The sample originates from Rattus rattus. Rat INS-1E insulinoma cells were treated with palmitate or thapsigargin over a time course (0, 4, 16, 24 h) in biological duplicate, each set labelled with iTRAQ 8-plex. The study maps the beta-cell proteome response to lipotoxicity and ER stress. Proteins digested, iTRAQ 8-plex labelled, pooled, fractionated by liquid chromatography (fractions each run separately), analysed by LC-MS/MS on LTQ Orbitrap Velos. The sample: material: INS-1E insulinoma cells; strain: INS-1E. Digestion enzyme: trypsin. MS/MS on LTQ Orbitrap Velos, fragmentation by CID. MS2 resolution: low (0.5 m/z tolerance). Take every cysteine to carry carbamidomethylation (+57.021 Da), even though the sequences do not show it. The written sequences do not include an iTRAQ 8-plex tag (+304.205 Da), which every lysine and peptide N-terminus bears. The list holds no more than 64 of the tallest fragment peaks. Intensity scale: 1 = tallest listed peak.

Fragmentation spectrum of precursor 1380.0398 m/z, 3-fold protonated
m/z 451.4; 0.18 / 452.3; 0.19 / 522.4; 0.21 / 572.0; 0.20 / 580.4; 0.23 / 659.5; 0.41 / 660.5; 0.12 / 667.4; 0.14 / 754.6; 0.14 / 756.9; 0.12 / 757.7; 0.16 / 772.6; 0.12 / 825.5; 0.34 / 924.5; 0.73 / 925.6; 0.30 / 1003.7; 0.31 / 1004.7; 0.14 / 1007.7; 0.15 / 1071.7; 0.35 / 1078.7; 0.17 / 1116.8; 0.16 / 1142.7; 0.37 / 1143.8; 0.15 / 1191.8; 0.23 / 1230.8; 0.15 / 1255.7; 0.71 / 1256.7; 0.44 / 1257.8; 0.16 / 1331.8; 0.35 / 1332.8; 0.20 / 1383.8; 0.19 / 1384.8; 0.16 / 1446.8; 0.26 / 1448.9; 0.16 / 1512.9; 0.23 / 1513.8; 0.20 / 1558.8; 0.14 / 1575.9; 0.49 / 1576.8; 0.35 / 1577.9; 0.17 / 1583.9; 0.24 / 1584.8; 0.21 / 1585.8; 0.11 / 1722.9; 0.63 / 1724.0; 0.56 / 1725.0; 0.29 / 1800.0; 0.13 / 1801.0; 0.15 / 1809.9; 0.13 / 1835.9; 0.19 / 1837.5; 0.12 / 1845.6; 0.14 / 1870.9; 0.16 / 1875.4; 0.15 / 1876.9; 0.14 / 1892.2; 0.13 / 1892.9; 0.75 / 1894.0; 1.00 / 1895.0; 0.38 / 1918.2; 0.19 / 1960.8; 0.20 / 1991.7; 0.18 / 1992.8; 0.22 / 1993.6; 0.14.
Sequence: FQSSAVM[Oxidation]ALQEASEAYLVGLFEDTNLCAIHAK [secure, 99%]
Elemental formula: C169[13C]14H289N45[15N]2O57S2
Error: -0.9 ppm
Bonds covered: 25 of 31
Neutral mass: 4137.098 Da
Labelled peaks: 1894.0 y(14)+i, 1892.9 y(14), 924.5 b(6), 1255.7 b(9), 1722.9 y(12), 1724.0 y(12)+i, 1575.9 y(11), 1256.7 b(9)+i, 659.5 y(3), 1142.7 b(8), 1071.7 b(7), 1331.8 y(9), 1576.8 y(11)+i, 825.5 b(5), 1003.7 y(6), 925.6 b(6)+i, 1446.8 y(10), 1583.9 b(12), 580.4 b(2), 1512.9 b(11), 1584.8 b(12)+i, 522.4 y(2), 1332.8 y(9)+i, 572.0 b(8)²⁺, 1513.8 b(11)+i, 1835.9 y(13), 1383.8 b(10), 452.3 b(1), 451.4 y(1), 1116.8 y(7), 1384.8 b(10)+i, 1870.9 b(15), 1230.8 y(8), 1143.8 b(8)+i, 1004.7 y(6)+i, 754.6 b(4) or y(4)-H2O, 1558.8 y(11)-NH3, 667.4 b(3), 1800.0 b(14) or b(30)-H2O²⁺, 756.9 y(17)³⁺ or b(11)²⁺, 772.6 y(4), 660.5 y(3)+i